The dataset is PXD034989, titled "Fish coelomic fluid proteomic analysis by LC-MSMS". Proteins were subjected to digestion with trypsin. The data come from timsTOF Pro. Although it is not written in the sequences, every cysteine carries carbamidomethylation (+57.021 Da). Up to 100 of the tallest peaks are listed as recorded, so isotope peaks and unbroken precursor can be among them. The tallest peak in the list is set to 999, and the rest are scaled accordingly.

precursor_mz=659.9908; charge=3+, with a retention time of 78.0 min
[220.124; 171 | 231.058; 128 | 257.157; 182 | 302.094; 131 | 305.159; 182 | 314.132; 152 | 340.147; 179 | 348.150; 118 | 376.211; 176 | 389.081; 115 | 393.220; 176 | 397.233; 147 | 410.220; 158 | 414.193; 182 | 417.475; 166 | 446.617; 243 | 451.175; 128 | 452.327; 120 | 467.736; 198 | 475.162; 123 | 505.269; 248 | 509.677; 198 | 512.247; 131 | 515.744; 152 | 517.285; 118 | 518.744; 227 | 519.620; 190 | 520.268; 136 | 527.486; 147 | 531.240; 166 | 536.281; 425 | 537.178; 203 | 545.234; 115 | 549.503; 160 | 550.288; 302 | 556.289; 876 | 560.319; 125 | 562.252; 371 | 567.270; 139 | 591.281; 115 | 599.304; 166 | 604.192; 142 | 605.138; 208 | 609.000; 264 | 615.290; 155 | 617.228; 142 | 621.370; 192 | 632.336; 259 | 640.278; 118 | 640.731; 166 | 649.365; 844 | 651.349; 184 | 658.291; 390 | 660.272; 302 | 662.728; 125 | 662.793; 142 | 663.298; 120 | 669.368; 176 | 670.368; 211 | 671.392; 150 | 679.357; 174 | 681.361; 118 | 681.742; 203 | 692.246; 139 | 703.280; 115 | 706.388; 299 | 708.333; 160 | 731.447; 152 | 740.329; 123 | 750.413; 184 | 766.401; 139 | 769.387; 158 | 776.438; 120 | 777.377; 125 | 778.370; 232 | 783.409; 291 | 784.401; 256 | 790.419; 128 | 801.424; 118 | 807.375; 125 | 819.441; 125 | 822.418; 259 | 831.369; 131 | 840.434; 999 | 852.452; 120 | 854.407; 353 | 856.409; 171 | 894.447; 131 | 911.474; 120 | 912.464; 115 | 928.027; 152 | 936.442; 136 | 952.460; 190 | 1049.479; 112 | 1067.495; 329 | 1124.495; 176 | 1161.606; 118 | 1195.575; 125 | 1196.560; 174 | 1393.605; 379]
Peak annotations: 305.159: y(2)-NH3, 393.220: y(3), 410.220: b(8)-H2O^2, 467.736: b(9)-H2O^2, 536.281: b(5), 556.289: y(4), 562.252: y(10)-H2O^2, 621.370: a(6), 649.365: b(6), 669.368: y(5), 750.413: b(7), 766.401: y(6)-NH3, 783.409: y(6), 819.441: b(8)-H2O, 840.434: y(7), 894.447: y(8)-NH3, 911.474: y(8), 952.460: b(9), 1049.479: b(10)-H2O, 1067.495: b(10), 1124.495: y(10)-NH3, 1195.575: b(12)
Potential peptides:
  VHLDAITSDDAGNIYAFR	very high
Mass error: -4.4 ppm
Share of listed intensity explained: 33%
Backbone bonds with an ion: 10 of 17
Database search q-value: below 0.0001
Order not shown by the fragments: V1-A5, S8-D9, A16-R18